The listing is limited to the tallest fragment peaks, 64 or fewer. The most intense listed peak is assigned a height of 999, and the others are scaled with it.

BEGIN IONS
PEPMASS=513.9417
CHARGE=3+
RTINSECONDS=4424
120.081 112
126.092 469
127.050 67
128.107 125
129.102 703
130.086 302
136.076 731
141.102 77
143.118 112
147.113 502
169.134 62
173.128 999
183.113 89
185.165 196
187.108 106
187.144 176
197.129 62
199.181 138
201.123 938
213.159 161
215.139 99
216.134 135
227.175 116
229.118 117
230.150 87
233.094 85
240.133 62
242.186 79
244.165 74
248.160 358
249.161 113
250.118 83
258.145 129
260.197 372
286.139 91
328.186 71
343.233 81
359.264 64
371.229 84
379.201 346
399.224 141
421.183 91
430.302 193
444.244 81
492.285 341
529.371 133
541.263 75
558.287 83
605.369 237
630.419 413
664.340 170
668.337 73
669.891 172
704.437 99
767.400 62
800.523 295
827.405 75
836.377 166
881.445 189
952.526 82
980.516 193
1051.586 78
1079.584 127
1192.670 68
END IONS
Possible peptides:
1. SKLDNYDVIIMTK (99%)
Chemical formula: C68H114N16O22S | Monoisotopic mass: 1538.8014 Da | Mass error: +1.2 ppm | Intensity explained: 35% | Measured neutral mass: 1538.803 Da
Peaks accounted for:
| m/z | ion |
|---|---|
| 147.113 | y_1 |
| 248.160 | y_2 |
| 379.201 | y_3 |
| 492.285 | y_4 |
| 605.369 | y_5 |
| 704.437 | y_6 |
| 216.134 | b_2 |
| 444.244 | b_4 |
| 558.287 | b_5 |
| 836.377 | b_7 |
| 129.102 | y_1-H2O |
| 130.086 | y_1-NH3 |
| 230.150 | y_2-H2O |
| 541.263 | b_5-NH3 |
| 328.186 | DVI internal |
| 136.076 | imm Y |

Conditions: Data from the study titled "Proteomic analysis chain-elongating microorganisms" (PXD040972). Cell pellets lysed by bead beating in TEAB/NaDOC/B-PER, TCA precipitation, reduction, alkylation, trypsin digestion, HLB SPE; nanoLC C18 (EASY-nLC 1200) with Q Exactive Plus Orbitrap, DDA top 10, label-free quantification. Sample conditions: organism: Clostridium kluyveri-dominated enrichment culture; material: cell pellet; medium: mineral medium. The protease here was trypsin. The method of fragmentation was HCD.